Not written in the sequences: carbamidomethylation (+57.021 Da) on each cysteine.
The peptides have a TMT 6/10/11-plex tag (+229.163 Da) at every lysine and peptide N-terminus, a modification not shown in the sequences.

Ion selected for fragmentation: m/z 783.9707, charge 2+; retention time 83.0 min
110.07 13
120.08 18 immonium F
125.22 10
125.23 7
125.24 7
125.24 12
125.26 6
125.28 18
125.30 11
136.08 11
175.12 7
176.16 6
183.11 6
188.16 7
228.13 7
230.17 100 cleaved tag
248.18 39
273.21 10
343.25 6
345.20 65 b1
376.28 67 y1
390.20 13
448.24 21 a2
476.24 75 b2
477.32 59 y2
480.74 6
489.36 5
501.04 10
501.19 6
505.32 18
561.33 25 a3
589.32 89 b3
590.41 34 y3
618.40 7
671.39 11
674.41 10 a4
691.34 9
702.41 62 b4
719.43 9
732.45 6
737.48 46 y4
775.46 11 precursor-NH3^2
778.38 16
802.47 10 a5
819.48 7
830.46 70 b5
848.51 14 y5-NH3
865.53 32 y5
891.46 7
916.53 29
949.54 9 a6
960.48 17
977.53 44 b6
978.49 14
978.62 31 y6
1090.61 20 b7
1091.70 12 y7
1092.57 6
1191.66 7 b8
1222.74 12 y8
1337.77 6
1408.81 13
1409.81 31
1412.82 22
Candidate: DMLLQFITK [99%]
Molecular formula: C67[13C]8H125N13[15N]2O18S
Matched intensity: 68%
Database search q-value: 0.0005
Species: Gadus morhua

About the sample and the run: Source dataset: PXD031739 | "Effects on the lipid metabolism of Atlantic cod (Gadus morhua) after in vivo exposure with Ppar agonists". The sample comes from Gadus morhua. Recorded for this sample: material: liver. Cleavage enzyme: trypsin. Fragmentation: HCD; instrument: Q Exactive.